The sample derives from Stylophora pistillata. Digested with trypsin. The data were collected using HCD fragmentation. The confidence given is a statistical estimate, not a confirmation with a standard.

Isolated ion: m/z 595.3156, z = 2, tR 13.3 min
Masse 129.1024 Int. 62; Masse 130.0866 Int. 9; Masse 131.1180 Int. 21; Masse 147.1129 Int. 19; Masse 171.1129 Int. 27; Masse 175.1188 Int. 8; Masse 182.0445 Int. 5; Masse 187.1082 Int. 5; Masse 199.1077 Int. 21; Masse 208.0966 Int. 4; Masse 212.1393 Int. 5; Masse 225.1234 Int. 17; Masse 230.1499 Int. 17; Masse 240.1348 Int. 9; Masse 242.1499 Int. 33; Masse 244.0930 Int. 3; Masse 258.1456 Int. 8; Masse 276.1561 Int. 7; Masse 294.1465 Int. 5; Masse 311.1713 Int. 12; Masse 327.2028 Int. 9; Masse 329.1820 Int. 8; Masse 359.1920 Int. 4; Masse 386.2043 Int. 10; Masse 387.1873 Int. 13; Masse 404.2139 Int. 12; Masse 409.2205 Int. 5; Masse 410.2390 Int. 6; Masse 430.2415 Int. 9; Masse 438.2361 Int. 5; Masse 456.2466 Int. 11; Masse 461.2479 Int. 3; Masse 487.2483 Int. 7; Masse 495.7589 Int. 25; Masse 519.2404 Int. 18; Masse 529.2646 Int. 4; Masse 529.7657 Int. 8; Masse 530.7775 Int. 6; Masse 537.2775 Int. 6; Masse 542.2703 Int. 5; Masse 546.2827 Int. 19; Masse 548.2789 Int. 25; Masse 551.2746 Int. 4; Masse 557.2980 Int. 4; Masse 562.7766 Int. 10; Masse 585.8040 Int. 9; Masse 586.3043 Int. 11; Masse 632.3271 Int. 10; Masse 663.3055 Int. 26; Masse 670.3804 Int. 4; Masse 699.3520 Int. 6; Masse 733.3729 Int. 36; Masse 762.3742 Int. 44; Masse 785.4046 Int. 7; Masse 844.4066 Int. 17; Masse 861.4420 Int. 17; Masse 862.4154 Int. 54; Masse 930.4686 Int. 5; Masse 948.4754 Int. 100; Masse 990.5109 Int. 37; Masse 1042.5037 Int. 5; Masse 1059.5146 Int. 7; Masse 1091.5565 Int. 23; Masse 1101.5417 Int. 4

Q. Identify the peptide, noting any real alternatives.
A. LQSVVDSSAQR
Confidence: 0.90
Alternatives: none in contention

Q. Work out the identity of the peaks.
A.
* 175.1188 = y1
* 461.2479 = y4
* 548.2789 = y5
* 663.3055 = y6
* 762.3742 = y7
* 861.4420 = y8
* 948.4754 = y9
* 242.1499 = b2
* 329.1820 = b3
* 930.4686 = y9-H2O
* 1059.5146 = y10-NH3
* 529.7657 = y10-H2O(2+)
* 225.1234 = b2-NH3
* 311.1713 = b3-H2O
* 410.2390 = b4-H2O
* 586.3043 = prec-H2O(2+)

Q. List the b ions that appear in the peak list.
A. b2 and b3.

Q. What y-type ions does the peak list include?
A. y1, y4, y5, y6, y7, y8 and y9.